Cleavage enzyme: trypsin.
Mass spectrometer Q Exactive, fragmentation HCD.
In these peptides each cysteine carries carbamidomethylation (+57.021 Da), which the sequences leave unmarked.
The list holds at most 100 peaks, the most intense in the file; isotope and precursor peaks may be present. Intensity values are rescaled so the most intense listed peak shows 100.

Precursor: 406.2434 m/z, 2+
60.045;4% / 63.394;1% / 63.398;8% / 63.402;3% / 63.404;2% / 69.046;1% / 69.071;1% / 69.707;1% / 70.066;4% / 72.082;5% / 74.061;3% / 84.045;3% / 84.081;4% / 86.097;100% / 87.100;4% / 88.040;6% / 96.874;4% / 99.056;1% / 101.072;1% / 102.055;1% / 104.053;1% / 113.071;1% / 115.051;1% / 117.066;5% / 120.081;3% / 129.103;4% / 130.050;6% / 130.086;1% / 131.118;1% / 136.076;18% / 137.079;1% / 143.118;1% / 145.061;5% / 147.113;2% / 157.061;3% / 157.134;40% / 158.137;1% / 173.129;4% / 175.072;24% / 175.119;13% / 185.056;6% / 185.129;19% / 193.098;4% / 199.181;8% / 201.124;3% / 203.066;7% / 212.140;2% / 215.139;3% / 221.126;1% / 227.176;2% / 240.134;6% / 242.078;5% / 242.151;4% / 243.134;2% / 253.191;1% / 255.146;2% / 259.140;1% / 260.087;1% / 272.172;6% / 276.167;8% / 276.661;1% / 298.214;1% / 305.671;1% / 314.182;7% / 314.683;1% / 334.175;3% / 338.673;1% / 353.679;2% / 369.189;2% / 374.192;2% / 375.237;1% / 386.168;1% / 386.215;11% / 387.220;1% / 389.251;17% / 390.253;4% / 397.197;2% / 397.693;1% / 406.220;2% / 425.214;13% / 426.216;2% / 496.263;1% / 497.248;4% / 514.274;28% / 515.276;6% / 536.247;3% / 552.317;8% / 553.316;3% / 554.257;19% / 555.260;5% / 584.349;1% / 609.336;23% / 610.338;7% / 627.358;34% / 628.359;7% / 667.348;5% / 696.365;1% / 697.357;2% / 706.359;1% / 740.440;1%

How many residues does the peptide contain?
Residues: 7.

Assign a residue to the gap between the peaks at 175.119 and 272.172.
Spacing 97.053 -> proline (P), residue mass 97.053.

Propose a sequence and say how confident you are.
ALIQNPR (confidence 99%)

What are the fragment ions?
- Imm-P, 70.066
- Imm-Q-NH3, 84.045
- Imm-L/I, 86.097
- Imm-L/I 13C, 87.100
- Imm-Q, 101.072
- a2, 157.134
- a2 13C, 158.137
- y1, 175.119
- b2, 185.129
- internal-LI-CO, 199.181
- internal-LI, 227.176
- internal-IQ, 242.151
- y2-NH3, 255.146
- y2, 272.172
- b3, 298.214
- y5-NH3++, 305.671
- y5++, 314.182
- y5++ 13C, 314.683
- y3-NH3, 369.189
- y3, 386.215
- y3 13C, 387.220
- y4-H2O, 496.263
- y4-NH3, 497.248
- y4, 514.274
- y4 13C, 515.276
- y5, 627.358
- y5 13C, 628.359
- y6, 740.440

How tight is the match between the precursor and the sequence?
Calc. m/z 406.2429, error +1.3 ppm.

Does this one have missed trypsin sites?
No, none.

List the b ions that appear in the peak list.
b2 and b3.

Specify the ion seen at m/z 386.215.
The signal at m/z 386.215 corresponds to y3, namely the last 3 residues (NPR), charge 1+.